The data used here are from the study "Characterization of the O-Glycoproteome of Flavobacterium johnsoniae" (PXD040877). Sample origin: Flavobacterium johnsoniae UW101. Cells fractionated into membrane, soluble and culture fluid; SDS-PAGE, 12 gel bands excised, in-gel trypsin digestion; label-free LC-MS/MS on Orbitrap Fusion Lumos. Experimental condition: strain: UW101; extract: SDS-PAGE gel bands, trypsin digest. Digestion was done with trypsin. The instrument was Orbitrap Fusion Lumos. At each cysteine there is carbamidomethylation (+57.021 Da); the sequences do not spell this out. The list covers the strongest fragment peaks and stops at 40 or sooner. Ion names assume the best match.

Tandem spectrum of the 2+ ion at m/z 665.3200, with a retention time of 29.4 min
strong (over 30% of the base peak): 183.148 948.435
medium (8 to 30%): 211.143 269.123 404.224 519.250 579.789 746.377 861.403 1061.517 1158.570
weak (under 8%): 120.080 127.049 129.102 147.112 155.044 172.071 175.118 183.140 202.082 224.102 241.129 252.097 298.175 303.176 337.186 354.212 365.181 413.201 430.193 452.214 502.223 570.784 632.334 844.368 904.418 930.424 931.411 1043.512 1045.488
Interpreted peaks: 175.118 = y1, 303.176 = y2, 404.224 = y3, 519.250 = y4, 632.334 = y5, 746.377 = y6, 861.403 = y7, 948.435 = y8, 1061.517 = y9, 1158.570 = y10, 579.789 = y10++, 172.071 = b2, 269.123 = b3, 502.223 = y4-NH3, 844.368 = y7-NH3, 930.424 = y8-H2O, 931.411 = y8-NH3, 1043.512 = y9-H2O, 570.784 = y10-H2O++, 155.044 = b2-NH3, 252.097 = b3-NH3, 365.181 = b4-NH3, 452.214 = b5-NH3, 241.129 = a3, 183.148 = internal PL-CO, 211.143 = internal PL, 298.175 = internal PLS, 413.201 = internal PLSD, 430.193 = internal LSDN
Putative peptide: GNPLSDNIDTQR
Reliability: 99%
PTMs: none | Matched intensity: 91% | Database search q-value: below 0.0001 | Organism: Flavobacterium johnsoniae